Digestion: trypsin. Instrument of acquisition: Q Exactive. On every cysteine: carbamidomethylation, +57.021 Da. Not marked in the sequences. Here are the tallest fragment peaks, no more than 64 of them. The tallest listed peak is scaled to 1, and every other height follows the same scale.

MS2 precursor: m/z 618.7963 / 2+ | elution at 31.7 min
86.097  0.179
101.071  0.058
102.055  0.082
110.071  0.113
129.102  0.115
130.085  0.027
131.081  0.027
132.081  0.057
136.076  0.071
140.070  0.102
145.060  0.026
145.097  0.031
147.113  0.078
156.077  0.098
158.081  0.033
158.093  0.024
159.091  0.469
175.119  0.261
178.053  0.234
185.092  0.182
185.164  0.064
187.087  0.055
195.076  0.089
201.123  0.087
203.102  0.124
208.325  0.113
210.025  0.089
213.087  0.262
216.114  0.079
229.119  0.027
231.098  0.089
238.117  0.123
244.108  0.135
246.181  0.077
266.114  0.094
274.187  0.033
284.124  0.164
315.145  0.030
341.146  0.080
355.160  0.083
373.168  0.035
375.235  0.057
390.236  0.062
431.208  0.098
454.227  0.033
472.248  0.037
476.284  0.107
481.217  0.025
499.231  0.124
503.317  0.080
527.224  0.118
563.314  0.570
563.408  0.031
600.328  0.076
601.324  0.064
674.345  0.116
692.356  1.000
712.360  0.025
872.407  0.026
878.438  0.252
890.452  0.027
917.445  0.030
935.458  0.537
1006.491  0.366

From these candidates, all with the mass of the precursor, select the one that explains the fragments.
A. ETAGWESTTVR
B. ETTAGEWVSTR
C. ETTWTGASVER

A
The number of matched b and y ions is 10 for A, 3 for B and 3 for C.

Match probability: 99%
Ion assignments: 175.119 is y1, 274.187 is y2, 375.235 is y3, 476.284 is y4, 563.314 is y5, 692.356 is y6, 878.438 is y7, 935.458 is y8, 1006.491 is y9, 231.098 is b2, 158.093 is y1-NH3, 674.345 is y6-H2O, 431.208 is y7-NH3++, 917.445 is y8-H2O, 213.087 is b2-H2O, 284.124 is b3-H2O, 341.146 is b4-H2O, 527.224 is b5-H2O, 102.055 is a1, 203.102 is a2, 201.123 is internal-TV, 216.114 is internal-GW-CO, 244.108 is internal-GW, 315.145 is internal-AGW, 159.091 is W immonium